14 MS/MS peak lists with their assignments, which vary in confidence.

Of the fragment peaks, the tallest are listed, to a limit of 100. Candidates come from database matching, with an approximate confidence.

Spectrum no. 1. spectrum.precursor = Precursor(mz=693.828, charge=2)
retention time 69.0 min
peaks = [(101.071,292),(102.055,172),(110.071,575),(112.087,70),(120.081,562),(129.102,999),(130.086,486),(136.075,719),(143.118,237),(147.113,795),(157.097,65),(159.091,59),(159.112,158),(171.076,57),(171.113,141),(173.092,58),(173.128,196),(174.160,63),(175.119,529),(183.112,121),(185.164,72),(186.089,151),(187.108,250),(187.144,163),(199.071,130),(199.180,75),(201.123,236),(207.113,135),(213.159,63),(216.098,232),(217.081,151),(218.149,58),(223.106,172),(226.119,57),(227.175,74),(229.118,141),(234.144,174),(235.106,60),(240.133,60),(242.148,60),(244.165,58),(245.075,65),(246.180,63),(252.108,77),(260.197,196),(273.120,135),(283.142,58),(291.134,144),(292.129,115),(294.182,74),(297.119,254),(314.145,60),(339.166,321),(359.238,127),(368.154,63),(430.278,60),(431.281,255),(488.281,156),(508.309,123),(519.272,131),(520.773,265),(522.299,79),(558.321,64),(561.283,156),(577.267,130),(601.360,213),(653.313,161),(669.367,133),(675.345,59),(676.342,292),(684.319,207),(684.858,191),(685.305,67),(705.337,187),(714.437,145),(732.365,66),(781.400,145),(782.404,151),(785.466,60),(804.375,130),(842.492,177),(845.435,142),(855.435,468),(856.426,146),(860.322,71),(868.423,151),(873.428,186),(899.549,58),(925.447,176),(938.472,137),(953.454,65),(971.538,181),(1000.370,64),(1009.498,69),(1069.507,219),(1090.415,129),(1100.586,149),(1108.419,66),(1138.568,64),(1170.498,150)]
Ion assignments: y1+ +R = 175.119, y3+ +AL = 359.238, y4+ +Y = 522.299, y5+ +F = 669.367, y7+ +GE = 855.435, b2+ +QG = 186.089, b3+ +Q = 314.145, y6-NH3+ = 781.400, y8-CH4SO+ = 938.472, b3-NH3+ = 297.119, b4-NH3+ = 368.154, a1+ = 101.071, prec-NH3++ = 685.305, immonium E = 102.055, immonium R-NH3 = 112.087, immonium F = 120.081, immonium Y = 136.075
Call: QGQAM[Oxidation]GEFYALR
Confidence: probable, 85%
Close rivals: something unlisted (unlikely, 15%)
Modified residues: oxidation on M5; Molecular formula: C60H91N17O19S

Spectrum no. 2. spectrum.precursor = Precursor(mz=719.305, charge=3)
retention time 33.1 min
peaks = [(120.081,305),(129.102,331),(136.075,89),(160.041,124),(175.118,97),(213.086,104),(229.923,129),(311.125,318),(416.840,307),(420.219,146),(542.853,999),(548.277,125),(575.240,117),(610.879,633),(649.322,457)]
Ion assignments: -
Call: no confident match

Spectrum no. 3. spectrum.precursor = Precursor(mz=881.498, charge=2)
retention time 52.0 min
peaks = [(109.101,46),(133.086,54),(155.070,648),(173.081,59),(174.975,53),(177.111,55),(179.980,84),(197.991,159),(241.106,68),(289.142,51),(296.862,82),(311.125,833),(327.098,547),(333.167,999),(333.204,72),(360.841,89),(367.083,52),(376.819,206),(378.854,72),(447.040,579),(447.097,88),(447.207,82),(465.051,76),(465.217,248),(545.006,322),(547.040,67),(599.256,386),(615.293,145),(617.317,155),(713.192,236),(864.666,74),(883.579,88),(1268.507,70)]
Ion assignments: -
Call: no confident match

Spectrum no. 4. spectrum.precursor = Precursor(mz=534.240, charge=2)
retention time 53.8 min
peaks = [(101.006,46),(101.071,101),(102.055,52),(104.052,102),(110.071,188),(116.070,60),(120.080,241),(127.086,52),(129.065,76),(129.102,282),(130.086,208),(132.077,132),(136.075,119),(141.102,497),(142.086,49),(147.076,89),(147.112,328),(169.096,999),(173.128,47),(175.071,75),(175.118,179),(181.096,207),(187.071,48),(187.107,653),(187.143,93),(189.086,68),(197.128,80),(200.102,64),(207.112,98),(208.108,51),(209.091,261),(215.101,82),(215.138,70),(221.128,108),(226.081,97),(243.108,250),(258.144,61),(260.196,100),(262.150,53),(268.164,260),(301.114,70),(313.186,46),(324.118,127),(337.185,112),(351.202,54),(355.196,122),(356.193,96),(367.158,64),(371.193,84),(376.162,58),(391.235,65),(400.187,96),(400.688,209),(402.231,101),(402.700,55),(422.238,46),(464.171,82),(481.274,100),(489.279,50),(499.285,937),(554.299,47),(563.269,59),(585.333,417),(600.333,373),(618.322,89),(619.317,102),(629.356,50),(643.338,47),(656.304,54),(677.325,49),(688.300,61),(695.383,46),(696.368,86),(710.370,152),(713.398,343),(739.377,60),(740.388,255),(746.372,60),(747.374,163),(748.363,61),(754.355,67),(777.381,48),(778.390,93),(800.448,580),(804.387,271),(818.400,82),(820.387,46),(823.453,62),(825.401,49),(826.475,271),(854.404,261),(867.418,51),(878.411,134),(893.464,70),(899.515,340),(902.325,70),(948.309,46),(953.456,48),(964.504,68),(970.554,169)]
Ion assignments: -
Call: no confident match

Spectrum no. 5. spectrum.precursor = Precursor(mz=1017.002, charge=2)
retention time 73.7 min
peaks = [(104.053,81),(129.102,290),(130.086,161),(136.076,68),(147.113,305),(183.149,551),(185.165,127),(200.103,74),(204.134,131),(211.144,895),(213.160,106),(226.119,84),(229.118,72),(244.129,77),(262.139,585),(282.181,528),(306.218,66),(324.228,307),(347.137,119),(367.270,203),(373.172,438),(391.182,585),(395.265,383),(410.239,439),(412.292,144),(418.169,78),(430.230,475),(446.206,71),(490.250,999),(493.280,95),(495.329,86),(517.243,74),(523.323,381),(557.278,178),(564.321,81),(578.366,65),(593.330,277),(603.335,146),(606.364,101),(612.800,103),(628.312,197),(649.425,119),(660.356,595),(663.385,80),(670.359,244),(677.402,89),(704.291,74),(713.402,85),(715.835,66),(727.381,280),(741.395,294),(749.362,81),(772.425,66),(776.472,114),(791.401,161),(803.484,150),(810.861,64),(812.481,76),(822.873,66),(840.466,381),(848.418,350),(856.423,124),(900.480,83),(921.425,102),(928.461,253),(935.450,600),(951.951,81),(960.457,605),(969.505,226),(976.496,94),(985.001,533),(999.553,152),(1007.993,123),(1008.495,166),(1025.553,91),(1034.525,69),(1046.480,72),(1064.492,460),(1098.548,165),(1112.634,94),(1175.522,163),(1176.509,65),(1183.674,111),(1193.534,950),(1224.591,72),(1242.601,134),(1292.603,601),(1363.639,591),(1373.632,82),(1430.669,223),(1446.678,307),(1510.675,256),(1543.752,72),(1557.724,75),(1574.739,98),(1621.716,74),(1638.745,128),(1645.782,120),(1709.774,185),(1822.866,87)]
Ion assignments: y1+ +K = 147.113, y2+ +D = 262.139, y3+ +E = 391.182, y4+ +V = 490.250, y5+ +I = 603.335, y6+ +G = 660.356, y7+ +M = 791.401, y8+ +G = 848.418, y9+ +S = 935.450, y10+ +E = 1064.492, y11+ +E = 1193.534, y12+ +V = 1292.603, y13+ +A = 1363.639, y14+ +M[Oxidation] = 1510.675, y15+ +Q = 1638.745, y16+ +A = 1709.774, y17+ +L = 1822.866, y18++ +P = 960.457, b2+ +IP = 211.144, b3+ +L = 324.228, b4+ +A = 395.265, b5+ +Q = 523.323, b6+ +M[Oxidation] = 670.359, b7+ +A = 741.395, b8+ +V = 840.466, b9+ +E = 969.505, b10+ +E = 1098.548, b12+ +SG = 1242.601, b13+ +M = 1373.632, b14+ +G = 1430.669, b15+ +I = 1543.752, y1-H2O+ = 129.102, y1-NH3+ = 130.086, y2-H2O+ = 244.129, y3-H2O+ = 373.172, y10-H2O+ = 1046.480, y11-H2O+ = 1175.522, y11-NH3+ = 1176.509, y14-CH4SO+ = 1446.678, y15-CH4SO+ = 1574.739, y15-NH3+ = 1621.716, y15-H2O++ = 810.861, y16-CH4SO+ = 1645.782, y18-CH4SO++ = 928.461, y18-NH3++ = 951.951, b3-H2O+ = 306.218, b6-CH4SO+ = 606.364, b7-CH4SO+ = 677.402, b12-H2O+ = 1224.591, a2+ = 183.149, a4+ = 367.270, a5+ = 495.329, a7+ = 713.402, prec-CH4SO++ = 985.001, prec-H2O++ = 1007.993, prec-NH3++ = 1008.495, internal-IV-CO = 185.165, internal-AQ = 200.103, internal-IV = 213.160, internal-VE = 229.118, internal-PLA = 282.181, internal-AQM[Oxidation] = 347.137, internal-PLAQ = 410.239, internal-QM[Oxidation]AV = 446.206, internal-PLAQM[Oxidation] = 557.278, internal-PLAQM[Oxidation]A = 628.312, immonium M = 104.053
Call: IPLAQM[Oxidation]AVEESGMGIVEDK
Confidence: confident, 99%
Close rivals: none in contention
Modified residues: oxidation on M6; Molecular formula: C86H145N21O31S2

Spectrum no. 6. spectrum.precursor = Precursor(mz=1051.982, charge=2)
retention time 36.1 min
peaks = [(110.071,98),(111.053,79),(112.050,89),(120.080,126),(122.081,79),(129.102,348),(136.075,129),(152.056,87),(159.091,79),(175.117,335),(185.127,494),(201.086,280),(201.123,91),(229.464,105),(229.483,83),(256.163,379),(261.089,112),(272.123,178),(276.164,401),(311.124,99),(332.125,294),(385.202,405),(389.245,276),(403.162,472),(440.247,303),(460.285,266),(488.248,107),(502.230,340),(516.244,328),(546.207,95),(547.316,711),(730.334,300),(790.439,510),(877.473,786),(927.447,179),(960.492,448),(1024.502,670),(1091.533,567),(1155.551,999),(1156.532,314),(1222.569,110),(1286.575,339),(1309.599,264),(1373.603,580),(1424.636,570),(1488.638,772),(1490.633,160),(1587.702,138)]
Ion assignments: y1+ +R = 175.117, y2+ +T = 276.164, y3+ +I = 389.245, y4+ +A = 460.285, y5+ +S = 547.316, y8+ +GSV = 790.439, y9+ +S = 877.473, y10+ +M[Oxidation] = 1024.502, y11+ +M = 1155.551, y12+ +M = 1286.575, y13+ +S = 1373.603, y14+ +D = 1488.638, y15+ +V = 1587.702, b2+ +IA = 185.127, b3+ +A = 256.163, b4+ +E = 385.202, b5+ +M = 516.244, b7+ +VD = 730.334, y14-CH4SO+ = 1424.636, a5+ = 488.248, internal-AE = 201.086, internal-EM = 261.089, internal-AAE = 272.123, internal-AEM = 332.125, internal-AAEM = 403.162
Call: IAAEMVDSMMM[Oxidation]SGSVSAITR
Confidence: confident, 98%
Close rivals: none in contention
Modified residues: oxidation on M11; Molecular formula: C84H147N23O31S4

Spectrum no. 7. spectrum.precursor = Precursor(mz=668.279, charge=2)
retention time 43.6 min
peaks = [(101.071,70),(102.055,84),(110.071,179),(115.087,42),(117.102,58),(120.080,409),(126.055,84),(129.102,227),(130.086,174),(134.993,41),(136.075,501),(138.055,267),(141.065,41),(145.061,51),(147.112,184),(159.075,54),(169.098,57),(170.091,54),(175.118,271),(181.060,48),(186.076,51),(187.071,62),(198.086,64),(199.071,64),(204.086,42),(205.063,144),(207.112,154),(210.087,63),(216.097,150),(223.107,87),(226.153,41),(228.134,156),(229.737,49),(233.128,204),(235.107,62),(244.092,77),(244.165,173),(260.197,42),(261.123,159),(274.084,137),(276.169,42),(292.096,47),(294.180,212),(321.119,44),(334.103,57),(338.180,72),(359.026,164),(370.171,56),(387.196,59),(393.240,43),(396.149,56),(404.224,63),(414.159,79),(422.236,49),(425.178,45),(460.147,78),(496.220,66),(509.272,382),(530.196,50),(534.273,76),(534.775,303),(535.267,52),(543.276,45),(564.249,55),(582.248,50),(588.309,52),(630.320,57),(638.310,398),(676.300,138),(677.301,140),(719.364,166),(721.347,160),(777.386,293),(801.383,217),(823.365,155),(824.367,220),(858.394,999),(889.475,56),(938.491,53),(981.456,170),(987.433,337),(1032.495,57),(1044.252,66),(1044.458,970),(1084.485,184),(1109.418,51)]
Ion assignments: y1+ +K = 147.112, y2+ +F = 294.180, y3+ +Q = 422.236, y4+ +S = 509.272, y5+ +E = 638.310, y6+ +Y = 801.383, y7+ +G = 858.394, y8+ +E = 987.433, y9+ +G = 1044.458, b2+ +GS = 145.061, b3+ +M[Oxidation] = 292.096, y1-H2O+ = 129.102, y1-NH3+ = 130.086, y2-H2O+ = 276.169, b3-H2O+ = 274.084, b5-CH4SO+ = 414.159, b5-H2O+ = 460.147, internal-GE-CO = 159.075, internal-GE = 187.071, internal-SQ-H2O = 198.086, internal-M[Oxidation]G = 205.063, internal-SQ = 216.097, internal-GEG = 244.092, internal-M[Oxidation]GE = 334.103, immonium Q = 101.071, immonium E = 102.055, immonium F = 120.080, immonium Y = 136.075
Call: GSM[Oxidation]GEGYESQFK
Confidence: confident, 99%
Close rivals: none in contention
Modified residues: oxidation on M3; Molecular formula: C56H82N14O22S

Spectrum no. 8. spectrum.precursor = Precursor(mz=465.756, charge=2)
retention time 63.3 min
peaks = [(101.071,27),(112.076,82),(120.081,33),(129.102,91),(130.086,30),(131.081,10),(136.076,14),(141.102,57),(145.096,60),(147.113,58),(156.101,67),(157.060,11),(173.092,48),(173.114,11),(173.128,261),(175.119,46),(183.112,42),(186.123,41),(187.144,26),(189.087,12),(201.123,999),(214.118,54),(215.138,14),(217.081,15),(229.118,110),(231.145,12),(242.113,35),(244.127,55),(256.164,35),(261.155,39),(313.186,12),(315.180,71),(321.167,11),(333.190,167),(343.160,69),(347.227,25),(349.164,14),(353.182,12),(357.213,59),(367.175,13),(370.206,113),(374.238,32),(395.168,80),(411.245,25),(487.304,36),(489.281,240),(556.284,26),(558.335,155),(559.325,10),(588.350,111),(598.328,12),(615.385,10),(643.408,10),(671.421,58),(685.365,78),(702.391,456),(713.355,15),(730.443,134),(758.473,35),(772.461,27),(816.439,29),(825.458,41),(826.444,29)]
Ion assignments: -
Call: unassigned

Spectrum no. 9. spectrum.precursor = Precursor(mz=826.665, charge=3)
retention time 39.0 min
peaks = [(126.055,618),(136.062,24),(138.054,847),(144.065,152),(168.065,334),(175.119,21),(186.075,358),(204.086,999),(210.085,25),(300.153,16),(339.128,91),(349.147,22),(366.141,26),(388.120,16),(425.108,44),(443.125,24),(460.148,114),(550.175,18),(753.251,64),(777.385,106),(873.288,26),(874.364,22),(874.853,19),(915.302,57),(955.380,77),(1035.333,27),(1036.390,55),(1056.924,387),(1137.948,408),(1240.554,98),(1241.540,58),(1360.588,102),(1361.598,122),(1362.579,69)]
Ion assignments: -
Call: unidentified

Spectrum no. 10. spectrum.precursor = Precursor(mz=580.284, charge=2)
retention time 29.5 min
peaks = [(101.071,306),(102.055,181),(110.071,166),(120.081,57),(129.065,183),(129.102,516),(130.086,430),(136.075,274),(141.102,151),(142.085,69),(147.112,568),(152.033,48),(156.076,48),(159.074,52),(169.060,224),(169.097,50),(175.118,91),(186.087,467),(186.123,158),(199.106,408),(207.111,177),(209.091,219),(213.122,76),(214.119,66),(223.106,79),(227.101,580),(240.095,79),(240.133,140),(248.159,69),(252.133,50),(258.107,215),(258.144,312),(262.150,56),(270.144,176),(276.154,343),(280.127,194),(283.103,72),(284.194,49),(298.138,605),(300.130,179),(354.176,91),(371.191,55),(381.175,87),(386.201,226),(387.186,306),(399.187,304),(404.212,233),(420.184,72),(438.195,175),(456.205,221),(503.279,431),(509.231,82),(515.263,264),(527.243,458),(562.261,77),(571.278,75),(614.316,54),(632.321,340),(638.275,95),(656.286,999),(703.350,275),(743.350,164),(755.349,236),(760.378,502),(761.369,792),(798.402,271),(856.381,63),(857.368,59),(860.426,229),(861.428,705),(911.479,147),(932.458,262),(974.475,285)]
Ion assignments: y1+ +K = 147.112, y5+ = 503.279, y6+ +E = 632.321, y7+ +E = 761.369, y8+ +V = 860.426, y9+ +N = 974.475, b2+ +GQ = 186.087, b3+ +N = 300.130, y1-H2O+ = 129.102, y1-NH3+ = 130.086, y6-H2O+ = 614.316, y7-H2O+ = 743.350, b2-NH3+ = 169.060, b3-NH3+ = 283.103, prec-H2O++ = 571.278, internal-ADA = 258.107, immonium Q = 101.071, immonium E = 102.055
Call: GQNVEEADAVK
Confidence: probable, 95%
Close rivals: none in contention
Modified residues: none; Molecular formula: C47H78N14O20

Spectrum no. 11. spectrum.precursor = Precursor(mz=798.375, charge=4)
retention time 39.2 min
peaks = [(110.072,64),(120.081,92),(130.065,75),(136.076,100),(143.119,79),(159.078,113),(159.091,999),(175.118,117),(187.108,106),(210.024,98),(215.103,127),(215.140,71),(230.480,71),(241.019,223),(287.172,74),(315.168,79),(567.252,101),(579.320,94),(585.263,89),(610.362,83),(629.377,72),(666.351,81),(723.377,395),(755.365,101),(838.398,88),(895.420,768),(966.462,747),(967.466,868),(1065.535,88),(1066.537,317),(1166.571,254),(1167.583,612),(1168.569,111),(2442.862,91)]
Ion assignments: -
Call: unknown

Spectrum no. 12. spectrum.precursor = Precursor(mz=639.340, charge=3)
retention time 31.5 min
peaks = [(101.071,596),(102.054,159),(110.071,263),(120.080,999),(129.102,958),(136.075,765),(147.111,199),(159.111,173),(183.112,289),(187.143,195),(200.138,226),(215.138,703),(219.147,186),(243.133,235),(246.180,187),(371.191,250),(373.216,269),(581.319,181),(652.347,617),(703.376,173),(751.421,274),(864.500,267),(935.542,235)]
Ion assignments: y3+ +PTR = 373.216, y5+ +AH = 581.319, y6+ +A = 652.347, y7+ +V = 751.421, y8+ +L = 864.500, y9+ +A = 935.542, b2+ +IE = 243.133, b3+ +Q = 371.191, a2+ = 215.138, immonium Q = 101.071, immonium E = 102.054, immonium H = 110.071, immonium Y = 136.075
Call: IEQVYGYQALVAAHPTR
Confidence: confident, 99%
Close rivals: none in contention
Modified residues: none; Molecular formula: C87H134N24O25

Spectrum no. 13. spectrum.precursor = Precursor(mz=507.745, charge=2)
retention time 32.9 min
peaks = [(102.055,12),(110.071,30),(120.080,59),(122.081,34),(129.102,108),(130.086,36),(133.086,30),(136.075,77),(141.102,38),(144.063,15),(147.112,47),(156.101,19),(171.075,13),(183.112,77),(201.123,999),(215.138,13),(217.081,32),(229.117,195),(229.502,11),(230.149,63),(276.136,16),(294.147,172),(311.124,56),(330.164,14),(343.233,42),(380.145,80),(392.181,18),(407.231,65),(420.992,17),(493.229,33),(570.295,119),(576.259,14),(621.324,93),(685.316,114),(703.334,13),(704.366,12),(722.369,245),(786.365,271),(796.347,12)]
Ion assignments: y1+ +K = 147.112, y5+ = 685.316, y6+ +T = 786.365, b2+ +LD = 229.117, b3+ +T = 330.164, y1-H2O+ = 129.102, y1-NH3+ = 130.086, y3-NH3+ = 392.181, a2+ = 201.123, internal-DT = 217.081, immonium E = 102.055, immonium F = 120.080
Call: LDTFEFDK
Confidence: possible, 40%
Close rivals: something unlisted (possible, 60%)

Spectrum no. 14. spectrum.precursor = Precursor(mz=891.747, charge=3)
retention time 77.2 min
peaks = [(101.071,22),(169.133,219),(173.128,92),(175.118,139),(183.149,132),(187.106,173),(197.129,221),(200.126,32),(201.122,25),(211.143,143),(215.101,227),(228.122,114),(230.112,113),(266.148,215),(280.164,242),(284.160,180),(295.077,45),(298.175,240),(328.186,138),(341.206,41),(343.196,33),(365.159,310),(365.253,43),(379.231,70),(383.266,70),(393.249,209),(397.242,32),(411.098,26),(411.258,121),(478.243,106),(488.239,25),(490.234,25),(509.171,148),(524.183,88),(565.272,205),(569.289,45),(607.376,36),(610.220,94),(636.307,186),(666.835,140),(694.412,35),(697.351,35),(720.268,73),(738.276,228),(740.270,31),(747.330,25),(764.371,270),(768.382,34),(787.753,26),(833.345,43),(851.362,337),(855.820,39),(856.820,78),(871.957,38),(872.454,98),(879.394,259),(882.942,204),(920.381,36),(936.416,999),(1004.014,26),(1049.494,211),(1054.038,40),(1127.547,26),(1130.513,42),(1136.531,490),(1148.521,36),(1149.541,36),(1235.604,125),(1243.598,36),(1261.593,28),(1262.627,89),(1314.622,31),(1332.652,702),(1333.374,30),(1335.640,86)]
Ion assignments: -
Call: unidentified

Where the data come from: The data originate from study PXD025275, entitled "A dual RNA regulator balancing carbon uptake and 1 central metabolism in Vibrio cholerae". The sample was sourced from Vibrio cholerae O1 biovar El Tor str. N16961. Co-immunoprecipitation proteomics to identify proteins binding the small protein VcdP in Vibrio cholerae. Wild-type cells carrying an empty vector control or a SPA-tagged VcdP over-expression plasmid were pulled down with anti-FLAG antibody, in three replicates each. The sample: material: cell lysate immunoprecipitate; genotype: wild type with empty vector control; treatment: anti-FLAG pull-down; medium: LB; time: mid-log phase. The enzyme used for digestion was trypsin. Peptides were fragmented with HCD and the spectra were recorded on Q Exactive Plus.